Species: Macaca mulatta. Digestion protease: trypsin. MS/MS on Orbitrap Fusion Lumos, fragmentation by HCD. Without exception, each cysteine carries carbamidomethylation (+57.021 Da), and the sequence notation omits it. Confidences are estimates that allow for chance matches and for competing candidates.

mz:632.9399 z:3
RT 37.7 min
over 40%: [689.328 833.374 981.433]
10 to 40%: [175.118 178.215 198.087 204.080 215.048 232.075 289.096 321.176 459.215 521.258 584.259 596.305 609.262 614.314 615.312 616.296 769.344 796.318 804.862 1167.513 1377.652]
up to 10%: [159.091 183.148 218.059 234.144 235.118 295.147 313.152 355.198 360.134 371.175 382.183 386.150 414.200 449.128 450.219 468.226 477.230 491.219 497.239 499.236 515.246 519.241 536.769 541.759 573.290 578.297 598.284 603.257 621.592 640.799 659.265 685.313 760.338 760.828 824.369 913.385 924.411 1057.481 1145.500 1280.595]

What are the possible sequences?
ACGACPLWGKCDAESSK (0.99)

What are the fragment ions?
234.144 y2, 321.176 y3, 450.219 y4, 521.258 y5, 796.318 y7, 924.411 y8, 981.433 y9, 491.219 y9(2+), 1167.513 y10, 584.259 y10(2+), 1280.595 y11, 640.799 y11(2+), 1377.652 y12, 689.328 y12(2+), 769.344 y13(2+), 804.862 y14(2+), 833.374 y15(2+), 913.385 y16(2+), 609.262 y16(3+), 232.075 b2, 289.096 b3, 360.134 b4, 760.338 y13-H2O(2+), 760.828 y13-NH3(2+), 824.369 y15-H2O(2+), 204.080 a2, 218.059 internal CG, 371.175 internal CPL, 386.150 internal GACP, 449.128 internal CGAC, 159.091 W immonium